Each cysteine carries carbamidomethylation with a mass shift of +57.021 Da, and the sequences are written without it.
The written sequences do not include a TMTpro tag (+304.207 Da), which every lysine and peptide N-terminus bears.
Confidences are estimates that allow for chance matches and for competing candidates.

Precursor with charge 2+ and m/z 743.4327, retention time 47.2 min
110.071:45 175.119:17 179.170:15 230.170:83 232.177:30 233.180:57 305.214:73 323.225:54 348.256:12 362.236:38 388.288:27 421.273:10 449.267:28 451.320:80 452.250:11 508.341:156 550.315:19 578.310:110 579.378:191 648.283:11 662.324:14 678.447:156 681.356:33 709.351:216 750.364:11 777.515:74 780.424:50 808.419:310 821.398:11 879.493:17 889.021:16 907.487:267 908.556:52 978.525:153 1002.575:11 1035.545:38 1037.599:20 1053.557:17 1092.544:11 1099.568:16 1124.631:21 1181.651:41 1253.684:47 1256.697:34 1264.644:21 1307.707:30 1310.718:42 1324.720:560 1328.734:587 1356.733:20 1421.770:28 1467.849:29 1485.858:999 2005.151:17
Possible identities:
#1 GSEMVVAGK | 99%
Modifications: only the fixed ones; Chemical formula: C52[13C]14H114N12[15N]4O19S; Calculated mass: 1484.8518 Da; Matched intensity: 62%; Cleavages seen: 8 of 8; Source protein: Inter alpha-trypsin inhibitor, heavy chain 4 (Itih4, F7EYF5); Neutral mass: 1484.851 Da
Peak labels: 451.320 [y1], 508.341 [y2], 579.378 [y3], 678.447 [y4], 777.515 [y5], 908.556 [y6], 1037.599 [y7], 1124.631 [y8], 362.236 [b1], 449.267 [b2], 578.310 [b3], 709.351 [b4], 808.419 [b5], 907.487 [b6], 978.525 [b7], 1035.545 [b8], 421.273 [a2], 550.315 [a3], 681.356 [a4], 780.424 [a5], 879.493 [a6], 1485.858 [p], 305.214 [tag ion]

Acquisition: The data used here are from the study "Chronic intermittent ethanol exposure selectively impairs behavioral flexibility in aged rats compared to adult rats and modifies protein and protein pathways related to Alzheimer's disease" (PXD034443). The sample under study is from Rattus norvegicus. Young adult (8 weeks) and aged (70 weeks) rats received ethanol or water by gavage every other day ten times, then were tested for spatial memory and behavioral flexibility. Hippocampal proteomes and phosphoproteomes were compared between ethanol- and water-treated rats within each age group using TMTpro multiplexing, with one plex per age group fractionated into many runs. The protein sample was treated with trypsin for digestion. The measurements were made on Q Exactive HF.